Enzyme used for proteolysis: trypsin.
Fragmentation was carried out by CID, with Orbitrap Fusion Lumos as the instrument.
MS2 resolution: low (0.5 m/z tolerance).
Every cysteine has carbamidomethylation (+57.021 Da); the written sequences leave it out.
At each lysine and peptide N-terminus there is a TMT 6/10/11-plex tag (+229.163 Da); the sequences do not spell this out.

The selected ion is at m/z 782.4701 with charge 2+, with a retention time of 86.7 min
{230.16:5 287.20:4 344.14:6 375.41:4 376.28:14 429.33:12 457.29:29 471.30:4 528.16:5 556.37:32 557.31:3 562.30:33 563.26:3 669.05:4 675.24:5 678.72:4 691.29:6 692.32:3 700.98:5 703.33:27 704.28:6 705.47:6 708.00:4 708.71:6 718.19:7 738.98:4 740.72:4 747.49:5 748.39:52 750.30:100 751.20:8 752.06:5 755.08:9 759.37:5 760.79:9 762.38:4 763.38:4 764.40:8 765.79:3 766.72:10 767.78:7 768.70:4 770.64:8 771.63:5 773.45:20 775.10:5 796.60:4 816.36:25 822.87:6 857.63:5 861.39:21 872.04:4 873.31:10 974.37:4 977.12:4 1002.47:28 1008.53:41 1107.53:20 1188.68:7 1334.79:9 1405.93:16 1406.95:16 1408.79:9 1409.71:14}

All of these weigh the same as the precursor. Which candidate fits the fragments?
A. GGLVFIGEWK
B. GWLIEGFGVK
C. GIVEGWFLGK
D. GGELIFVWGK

Answer: A, GGLVFIGEWK.

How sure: confident, 99%
Fragment assignments: y(1) (376.28) | y(2) (562.30) | y(3) (691.29) | y(4) (748.39) | y(5) (861.39) | y(6) (1008.53) | y(7) (1107.53) | b(1) (287.20) | b(2) (344.14) | b(3) (457.29) | b(4) (556.37) | b(5) (703.33) | b(6) (816.36) | b(8) (1002.47) | b(9) (1188.68) | a(3) (429.33) | prec-H2O++ (773.45) | b(4) 13C (557.31) | y(2) 13C (563.26) | y(3) 13C (692.32) | b(5) 13C (704.28)